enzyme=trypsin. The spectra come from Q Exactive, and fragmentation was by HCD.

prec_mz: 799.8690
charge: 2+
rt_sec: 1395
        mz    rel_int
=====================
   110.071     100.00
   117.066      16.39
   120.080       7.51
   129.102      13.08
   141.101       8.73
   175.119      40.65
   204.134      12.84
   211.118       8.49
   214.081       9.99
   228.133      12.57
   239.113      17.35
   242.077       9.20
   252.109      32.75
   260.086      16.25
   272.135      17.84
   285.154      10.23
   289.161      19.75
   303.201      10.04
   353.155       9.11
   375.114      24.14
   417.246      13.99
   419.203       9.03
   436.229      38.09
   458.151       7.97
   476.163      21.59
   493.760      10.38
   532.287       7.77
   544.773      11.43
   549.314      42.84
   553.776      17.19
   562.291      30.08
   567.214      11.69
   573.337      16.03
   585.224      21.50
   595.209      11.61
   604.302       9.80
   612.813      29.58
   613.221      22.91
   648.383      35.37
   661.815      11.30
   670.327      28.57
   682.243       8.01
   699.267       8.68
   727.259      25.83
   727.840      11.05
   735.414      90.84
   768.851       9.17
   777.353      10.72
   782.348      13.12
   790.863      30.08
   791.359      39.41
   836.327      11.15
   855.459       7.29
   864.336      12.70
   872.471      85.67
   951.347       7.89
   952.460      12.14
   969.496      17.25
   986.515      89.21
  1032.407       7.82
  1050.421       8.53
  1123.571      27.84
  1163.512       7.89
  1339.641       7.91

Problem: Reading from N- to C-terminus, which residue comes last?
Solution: R (arginine).

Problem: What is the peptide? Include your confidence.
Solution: (cam)-SDDTHNHSVLFNR (confidence 90%)

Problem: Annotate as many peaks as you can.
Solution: 110.071 [imm(H)] | 735.414 [y6] | 986.515 [y8] | 872.471 [y7] | 549.314 [y4] | 175.119 [y1] | 791.359 [p-17(2+)] | 436.229 [y3] | 648.383 [y5] | 252.109 [HN internal] | 562.291 [y9(2+)] | 790.863 [p-18(2+)] | 612.813 [y10(2+)] | 670.327 [y11(2+)] | 1123.571 [y9] | 727.259 [b6] | 375.114 [b3] | 613.221 [b5] | 476.163 [b4] | 585.224 [a5] | 289.161 [y2] | 272.135 [y2-17] | 239.113 [TH internal] | 969.496 [y8-17] | 553.776 [y9-17(2+)] | 117.066 [a1] | 260.086 [b2] | 595.209 [b5-18] | 661.815 [y11-17(2+)] | 727.840 [y12(2+)] | 493.760 [y8(2+)] | 604.302 [y10-17(2+)] | 242.077 [b2-18] | 353.155 [THN internal] | 419.203 [y3-17] | 699.267 [a6] | 1050.421 [b9] | 211.118 [TH-28 internal] | 458.151 [b4-18] | 1339.641 [y11] | 951.347 [b8] | 1163.512 [b10] | 1032.407 [b9-18] | 532.287 [y4-17] | 120.080 [imm(F)]